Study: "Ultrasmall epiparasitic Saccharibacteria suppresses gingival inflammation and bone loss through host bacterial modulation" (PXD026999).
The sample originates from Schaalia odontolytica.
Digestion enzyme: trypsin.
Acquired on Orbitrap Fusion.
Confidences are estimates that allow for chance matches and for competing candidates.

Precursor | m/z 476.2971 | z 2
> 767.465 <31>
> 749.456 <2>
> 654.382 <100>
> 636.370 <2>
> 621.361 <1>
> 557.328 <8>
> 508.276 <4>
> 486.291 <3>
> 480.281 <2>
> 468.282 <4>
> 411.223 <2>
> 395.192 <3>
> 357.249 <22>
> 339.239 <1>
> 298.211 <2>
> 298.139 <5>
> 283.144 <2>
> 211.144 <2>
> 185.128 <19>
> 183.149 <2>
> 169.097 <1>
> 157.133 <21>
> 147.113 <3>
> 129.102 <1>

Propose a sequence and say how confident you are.
  AILPAEPIK, 0.99

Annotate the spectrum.
y1+ (147.113), y3+ (357.249), y4+ (486.291), y5+ (557.328), y6+ (654.382), y7+ (767.465), b2+ (185.128), b3+ (298.211), y1-H2O+ (129.102), y3-H2O+ (339.239), y4-H2O+ (468.282), y6-H2O+ (636.370), y7-H2O+ (749.456), a2+ (157.133), PA internal (169.097), LP-CO internal (183.149), LP internal (211.144), PAE internal (298.139), PAEP internal (395.192), LPAE internal (411.223), PAEPI internal (508.276)

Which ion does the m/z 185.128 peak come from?
m/z 185.128 is due to b2+, that is, the first 2 residues (AI), charge 1+.

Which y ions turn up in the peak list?
y1, y3, y4, y5, y6 and y7.

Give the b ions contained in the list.
b2 and b3.

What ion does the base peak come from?
The identity of the m/z 654.382 peak is y6+: the last 6 residues (PAEPIK), charge 1+.